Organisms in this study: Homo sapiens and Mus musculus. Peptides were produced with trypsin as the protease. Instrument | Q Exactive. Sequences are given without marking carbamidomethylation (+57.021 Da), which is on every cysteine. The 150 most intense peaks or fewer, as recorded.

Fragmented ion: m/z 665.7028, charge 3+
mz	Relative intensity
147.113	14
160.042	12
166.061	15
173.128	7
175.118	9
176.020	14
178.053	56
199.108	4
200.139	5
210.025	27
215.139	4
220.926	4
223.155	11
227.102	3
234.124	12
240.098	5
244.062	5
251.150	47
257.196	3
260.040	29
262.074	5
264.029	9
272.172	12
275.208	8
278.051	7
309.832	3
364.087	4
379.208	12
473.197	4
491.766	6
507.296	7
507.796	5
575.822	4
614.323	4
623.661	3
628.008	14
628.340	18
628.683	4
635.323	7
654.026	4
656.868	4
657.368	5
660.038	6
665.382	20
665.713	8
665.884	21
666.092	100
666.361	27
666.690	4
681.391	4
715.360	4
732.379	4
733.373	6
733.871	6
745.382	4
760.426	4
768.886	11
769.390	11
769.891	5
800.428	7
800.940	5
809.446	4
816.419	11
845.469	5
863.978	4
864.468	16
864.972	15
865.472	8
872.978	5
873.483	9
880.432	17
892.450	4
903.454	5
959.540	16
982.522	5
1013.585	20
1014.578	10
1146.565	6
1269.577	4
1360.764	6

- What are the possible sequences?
  LHQQQPLHPEWAALAKK (very high, 99%)

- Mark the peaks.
  147.113 (y1+), 223.155 (a2+), 251.150 (b2+), 257.196 (y2-H2O+), 275.208 (y2+), 379.208 (b3+), 491.766 (b8++), 507.296 (y9++), 507.796 (y9++ isotope), 575.822 (y10++), 628.008 (y16+++), 628.340 (y16+++ isotope), 635.323 (b5+), 715.360 (b6-NH3+), 732.379 (b6+), 733.373 (b12++), 733.871 (b12++ isotope), 768.886 (b13++), 769.390 (b13++ isotope), 769.891 (b13++ 2nd isotope), 800.428 (y14-NH3++), 816.419 (b14-H2O++), 845.469 (b7+), 863.978 (y15-H2O++), 864.468 (y15-NH3++), 864.972 (y15-NH3++ isotope), 865.472 (y15-NH3++ 2nd isotope), 872.978 (y15++), 873.483 (y15++ isotope), 982.522 (b8+), 1013.585 (y9+), 1360.764 (y12+)